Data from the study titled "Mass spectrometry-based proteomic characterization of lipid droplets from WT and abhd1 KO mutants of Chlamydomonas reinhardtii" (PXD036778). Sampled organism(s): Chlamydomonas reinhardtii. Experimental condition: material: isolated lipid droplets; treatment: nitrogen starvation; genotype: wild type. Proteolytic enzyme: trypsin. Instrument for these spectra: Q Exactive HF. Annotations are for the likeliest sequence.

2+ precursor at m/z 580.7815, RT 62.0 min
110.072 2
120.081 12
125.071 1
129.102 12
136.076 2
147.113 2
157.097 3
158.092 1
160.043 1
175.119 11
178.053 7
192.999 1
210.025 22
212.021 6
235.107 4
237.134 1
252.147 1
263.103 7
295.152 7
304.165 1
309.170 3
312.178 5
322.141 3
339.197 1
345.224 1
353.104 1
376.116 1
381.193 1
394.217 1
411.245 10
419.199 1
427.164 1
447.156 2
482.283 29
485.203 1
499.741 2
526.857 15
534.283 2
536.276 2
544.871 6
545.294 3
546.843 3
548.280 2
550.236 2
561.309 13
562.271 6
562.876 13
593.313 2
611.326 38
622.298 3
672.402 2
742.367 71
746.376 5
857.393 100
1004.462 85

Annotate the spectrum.
y7 at 857.393, y8 at 1004.462, y6 at 742.367, y5 at 611.326, y4 at 482.283, a2 at 129.102, imm(F) at 120.081, y1 at 175.119, y3 at 411.245, internal FD at 263.103, y2-17 at 295.152, y2 at 312.178, internal FD-28 at 235.107, b2 at 157.097, b5 at 550.236, y5-18 at 593.313, imm(H) at 110.072, internal DMEA at 447.156, internal DME at 376.116, b3 at 304.165, y1-17 at 158.092, internal VH at 237.134, y3-17 at 394.217

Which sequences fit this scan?
* GVFDMEAVHR - 99%

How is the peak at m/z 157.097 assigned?
Ion b2 is the peak at m/z 157.097: the first 2 residues (GV), charge 1+.

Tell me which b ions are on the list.
b2, b3 and b5.

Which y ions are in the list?
y1, y2, y3, y4, y5, y6, y7 and y8.

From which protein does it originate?
Glycoside hydrolase (CHLRE_03g171050v5, A0A2K3DX29), residues 105 to 114.